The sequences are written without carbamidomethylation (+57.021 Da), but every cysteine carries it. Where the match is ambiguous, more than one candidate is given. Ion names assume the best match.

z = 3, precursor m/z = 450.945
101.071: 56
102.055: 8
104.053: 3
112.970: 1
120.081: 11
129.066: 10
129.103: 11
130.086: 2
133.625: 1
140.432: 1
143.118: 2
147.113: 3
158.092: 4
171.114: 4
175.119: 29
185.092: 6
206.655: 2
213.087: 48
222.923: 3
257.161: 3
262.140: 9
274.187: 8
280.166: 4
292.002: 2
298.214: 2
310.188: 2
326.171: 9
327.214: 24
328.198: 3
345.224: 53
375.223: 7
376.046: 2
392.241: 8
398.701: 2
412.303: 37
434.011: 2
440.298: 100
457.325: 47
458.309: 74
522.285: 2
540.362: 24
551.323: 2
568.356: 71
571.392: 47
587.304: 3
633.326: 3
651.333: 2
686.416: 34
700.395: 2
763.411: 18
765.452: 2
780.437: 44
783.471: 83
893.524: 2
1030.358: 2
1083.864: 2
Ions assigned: [(101.071, "immonium Q"), (143.118, "int. IG-CO"), (158.092, "y1-NH3"), (171.114, "int. IG"), (175.119, "y1"), (185.092, "int. PD-CO"), (213.087, "int. PD"), (257.161, "y2-NH3"), (274.187, "y2"), (298.214, "int. IIA"), (310.188, "b3-NH3"), (326.171, "int. PDI"), (327.214, "b3"), (328.198, "y3-NH3"), (345.224, "y3"), (392.241, "y7^2"), (412.303, "a4"), (440.298, "b4"), (458.309, "y4"), (540.362, "a5"), (568.356, "b5"), (571.392, "y5"), (686.416, "y6"), (763.411, "b7-NH3"), (780.437, "b7"), (783.471, "y7"), (893.524, "b8")]
Best match: RIGIQPDIIAVR [very strong, 99%]
Modified residues: none; Theoretical neutral mass: 1349.8143 Da; Bonds covered: 9 of 11; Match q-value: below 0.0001; Taxon: Nitrososphaera viennensis; Order not shown by the fragments: R1-G3

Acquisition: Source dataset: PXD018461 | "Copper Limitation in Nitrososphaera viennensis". The material is from Nitrososphaera viennensis EN76. The sample: strain: EN76; material: cells; treatment: copper limitation (TETA chelator); time: 13 days; extract: TRIzol protein extract. Protease: trypsin. What were the spectra measured on? Q Exactive Plus. Charge deconvolution was applied to those fragments whose charge was readable.